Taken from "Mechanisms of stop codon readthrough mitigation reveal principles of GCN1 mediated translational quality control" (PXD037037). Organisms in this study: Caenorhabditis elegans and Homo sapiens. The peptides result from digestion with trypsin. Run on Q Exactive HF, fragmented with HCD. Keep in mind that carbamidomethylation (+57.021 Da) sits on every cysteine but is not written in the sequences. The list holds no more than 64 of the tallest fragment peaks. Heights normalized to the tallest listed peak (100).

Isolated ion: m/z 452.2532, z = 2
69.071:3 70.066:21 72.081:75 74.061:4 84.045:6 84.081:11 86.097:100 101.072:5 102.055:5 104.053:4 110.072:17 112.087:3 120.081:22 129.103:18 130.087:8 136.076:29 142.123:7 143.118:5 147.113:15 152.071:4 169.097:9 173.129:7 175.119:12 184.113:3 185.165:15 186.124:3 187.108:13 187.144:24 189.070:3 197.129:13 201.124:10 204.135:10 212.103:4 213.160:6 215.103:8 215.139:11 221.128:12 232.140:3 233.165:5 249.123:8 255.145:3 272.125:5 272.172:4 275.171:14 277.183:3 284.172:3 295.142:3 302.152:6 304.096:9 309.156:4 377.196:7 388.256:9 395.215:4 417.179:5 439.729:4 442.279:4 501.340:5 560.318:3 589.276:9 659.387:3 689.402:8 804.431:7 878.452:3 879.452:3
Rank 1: VN[Deamidated]GMLLAGK
Reliability: confident
Molecular formula: C39H70N10O12S
Calculated monoisotopic mass: 902.4895 Da
Matched intensity: 50%
Bond coverage: 8 of 8
Order not shown by the fragments: none
Explained peaks:
86.097	Imm-L/I
72.081	Imm-V
129.103	y1-H2O
147.113	y1
275.171	y3
187.108	a2
84.081	Imm-K-NH3
204.135	y2
388.256	y4
304.096	internal N[Deamidated]GM
215.103	b2
689.402	y7
130.087	y1-NH3
804.431	y8
302.152	internal GML
417.179	internal N[Deamidated]GML
501.340	y5
272.125	b3
104.053	Imm-M
186.124	y2-H2O
189.070	internal GM